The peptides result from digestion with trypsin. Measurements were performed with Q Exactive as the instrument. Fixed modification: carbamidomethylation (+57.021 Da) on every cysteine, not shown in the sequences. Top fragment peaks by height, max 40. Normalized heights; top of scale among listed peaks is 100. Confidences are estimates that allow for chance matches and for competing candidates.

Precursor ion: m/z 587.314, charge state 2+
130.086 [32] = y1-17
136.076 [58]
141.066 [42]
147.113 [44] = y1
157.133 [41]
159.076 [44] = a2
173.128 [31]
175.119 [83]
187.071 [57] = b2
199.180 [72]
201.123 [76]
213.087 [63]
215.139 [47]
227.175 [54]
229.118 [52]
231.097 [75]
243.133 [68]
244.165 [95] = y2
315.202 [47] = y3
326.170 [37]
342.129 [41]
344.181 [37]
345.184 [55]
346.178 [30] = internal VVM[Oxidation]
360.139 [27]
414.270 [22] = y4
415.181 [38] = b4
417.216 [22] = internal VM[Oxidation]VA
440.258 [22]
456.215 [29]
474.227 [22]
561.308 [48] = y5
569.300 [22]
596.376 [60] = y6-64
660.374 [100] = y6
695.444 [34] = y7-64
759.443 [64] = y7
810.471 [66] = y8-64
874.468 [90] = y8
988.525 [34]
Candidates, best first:
#1 ADLDVVM[Oxidation]VAPK, probability 50%
#2 ADIDVVM[Oxidation]VAPK, probability 50%
Leucine and isoleucine cannot be told apart here.
Neutral mass: 1172.613 Da